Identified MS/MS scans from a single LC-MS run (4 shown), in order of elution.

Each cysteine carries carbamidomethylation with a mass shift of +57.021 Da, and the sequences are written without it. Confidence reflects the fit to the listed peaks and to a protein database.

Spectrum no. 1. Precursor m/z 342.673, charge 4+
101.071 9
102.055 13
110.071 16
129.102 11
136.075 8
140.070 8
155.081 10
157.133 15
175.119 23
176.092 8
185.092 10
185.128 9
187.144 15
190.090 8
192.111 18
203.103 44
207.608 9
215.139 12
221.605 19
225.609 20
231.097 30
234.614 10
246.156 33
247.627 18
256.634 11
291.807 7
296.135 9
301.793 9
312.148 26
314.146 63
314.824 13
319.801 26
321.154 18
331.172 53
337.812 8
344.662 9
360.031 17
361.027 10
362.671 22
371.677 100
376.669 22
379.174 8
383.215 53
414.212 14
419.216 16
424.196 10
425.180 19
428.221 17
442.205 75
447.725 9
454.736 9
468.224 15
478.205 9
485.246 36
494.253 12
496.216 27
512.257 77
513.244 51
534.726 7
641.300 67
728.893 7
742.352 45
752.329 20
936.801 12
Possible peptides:
1) (ac)-RDQALTEEHAR [firm]
Intensity explained: 74% | Bonds covered: 9 of 10 | Source protein: Alpha-actinin-1 (ACTN1, P12814)
Peak identities:
101.071	immonium Q
102.055	immonium E
110.071	immonium H
157.133	int AL-28
175.119	y(1)
185.128	int AL
187.144	int LT-28
192.111	y(3)^2
203.103	int TE-28
215.139	int LT
221.605	b(3)^2
231.097	int TE
246.156	y(2)
247.627	y(4)-18^2
256.634	y(4)^2
296.135	b(2)-18
312.148	y(5)-18^2
314.146	b(2)
321.154	y(5)^2
362.671	y(6)-18^2
371.677	y(6)^2
383.215	y(3)
414.212	a(3)
419.216	y(7)-18^2
424.196	b(3)-18
425.180	b(3)-17
428.221	y(7)^2
442.205	b(3)
454.736	y(8)-18^2
485.246	a(4)
494.253	y(4)-18
496.216	b(4)-17
512.257	y(4)
513.244	b(4)
641.300	y(5)
742.352	y(6)

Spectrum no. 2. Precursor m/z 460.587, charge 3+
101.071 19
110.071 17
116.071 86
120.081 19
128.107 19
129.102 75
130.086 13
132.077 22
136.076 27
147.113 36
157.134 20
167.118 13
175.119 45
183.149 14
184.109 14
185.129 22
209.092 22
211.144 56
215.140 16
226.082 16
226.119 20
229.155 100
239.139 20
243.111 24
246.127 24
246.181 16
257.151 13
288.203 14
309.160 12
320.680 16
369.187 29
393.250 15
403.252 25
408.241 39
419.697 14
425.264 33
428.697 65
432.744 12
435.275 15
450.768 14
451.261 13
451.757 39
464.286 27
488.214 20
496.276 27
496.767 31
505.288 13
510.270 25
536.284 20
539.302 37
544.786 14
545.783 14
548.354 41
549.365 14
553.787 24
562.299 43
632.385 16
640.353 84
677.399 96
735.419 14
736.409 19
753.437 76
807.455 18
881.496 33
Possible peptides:
1) (ac)-TLNQQLTNHIR [firm]
Intensity explained: 43% | Bonds covered: 8 of 10 | Source protein: Dynamin-2 (DNM2, P50570)
Peak identities:
101.071	immonium Q
110.071	immonium H
116.071	a(1)
175.119	y(1)
215.140	int LT
229.155	a(2)
239.139	b(2)-18
243.111	int NQ
257.151	b(2)
288.203	y(2)
320.680	y(5)^2
425.264	y(3)
496.276	y(8)-18^2
496.767	y(8)-17^2
539.302	y(4)
553.787	y(9)-17^2
562.299	y(9)^2
640.353	y(5)
735.419	y(6)-18
736.409	y(6)-17
753.437	y(6)
881.496	y(7)

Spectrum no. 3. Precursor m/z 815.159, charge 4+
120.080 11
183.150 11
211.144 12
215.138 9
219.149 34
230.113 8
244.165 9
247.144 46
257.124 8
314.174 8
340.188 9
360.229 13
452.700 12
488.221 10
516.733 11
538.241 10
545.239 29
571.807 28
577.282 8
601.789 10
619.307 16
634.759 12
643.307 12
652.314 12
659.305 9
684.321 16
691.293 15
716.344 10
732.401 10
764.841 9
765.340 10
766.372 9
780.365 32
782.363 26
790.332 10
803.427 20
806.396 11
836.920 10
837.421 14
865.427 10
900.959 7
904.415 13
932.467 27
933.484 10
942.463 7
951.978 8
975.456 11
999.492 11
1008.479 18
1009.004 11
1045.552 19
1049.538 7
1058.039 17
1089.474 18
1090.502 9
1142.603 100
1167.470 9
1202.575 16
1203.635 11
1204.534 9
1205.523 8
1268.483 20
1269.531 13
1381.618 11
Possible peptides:
1) HTHVQDGEAGGITQQIGATNVPLEAINEQTK picked at isotope +1 [good]
Intensity explained: 56% | Bonds covered: 17 of 30 | Source protein: Eukaryotic translation initiation factor 5B (EIF5B, O60841)
Peak identities:
183.150	int PL-28
211.144	int PL
215.138	int IT
230.113	int TQ
257.124	int QQ
314.174	int LEA
340.188	int PLE
452.700	b(8)^2
488.221	b(9)^2
516.733	b(10)^2
545.239	b(11)^2
571.807	y(10)^2
577.282	b(17)^3
601.789	b(12)^2
619.307	y(5)
643.307	b(13)-18^2
652.314	b(13)^2
716.344	b(14)^2
732.401	y(6)
780.365	b(15)^2
803.427	y(7)
836.920	b(16)^2
837.421	b(16)^2 M+1
865.427	b(17)^2
932.467	y(8)
942.463	b(19)-18^2
999.492	b(20)-18^2
1008.479	b(20)^2
1045.552	y(9)
1089.474	b(11)
1142.603	y(10)
1202.575	b(12)

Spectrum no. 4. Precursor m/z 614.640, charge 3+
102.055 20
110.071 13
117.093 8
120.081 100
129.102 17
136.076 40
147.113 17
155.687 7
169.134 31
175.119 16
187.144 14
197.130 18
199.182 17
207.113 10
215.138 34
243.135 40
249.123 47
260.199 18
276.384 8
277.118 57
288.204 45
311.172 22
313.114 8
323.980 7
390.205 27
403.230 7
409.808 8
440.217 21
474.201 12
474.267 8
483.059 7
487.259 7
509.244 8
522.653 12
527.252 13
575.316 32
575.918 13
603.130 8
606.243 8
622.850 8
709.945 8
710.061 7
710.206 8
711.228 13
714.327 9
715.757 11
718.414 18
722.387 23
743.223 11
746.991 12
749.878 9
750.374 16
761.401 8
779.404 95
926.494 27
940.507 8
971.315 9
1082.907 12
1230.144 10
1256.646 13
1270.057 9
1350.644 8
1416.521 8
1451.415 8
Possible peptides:
1) (ac)-AYLPVNESFGFTADLR [firm]
Intensity explained: 54% | Bonds covered: 10 of 15 | Source protein: Elongation factor 2 (EEF2, P13639)
Peak identities:
102.055	immonium E
120.081	immonium F
136.076	immonium Y
169.134	int PV-28
175.119	y(1)
197.130	int PV
249.123	a(2)
277.118	b(2)
288.204	y(2)
311.172	int PVN
390.205	b(3)
403.230	y(3)
440.217	int PVNE
474.267	y(4)
487.259	b(4)
575.316	y(5)
722.387	y(6)
761.401	y(7)-18
779.404	y(7)
1350.644	b(12)-18

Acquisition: Organism(s): Homo sapiens. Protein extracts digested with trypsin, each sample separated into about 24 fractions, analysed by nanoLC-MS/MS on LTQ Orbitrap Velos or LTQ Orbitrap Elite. Proteins were subjected to digestion with trypsin. MS/MS fragmentation: HCD.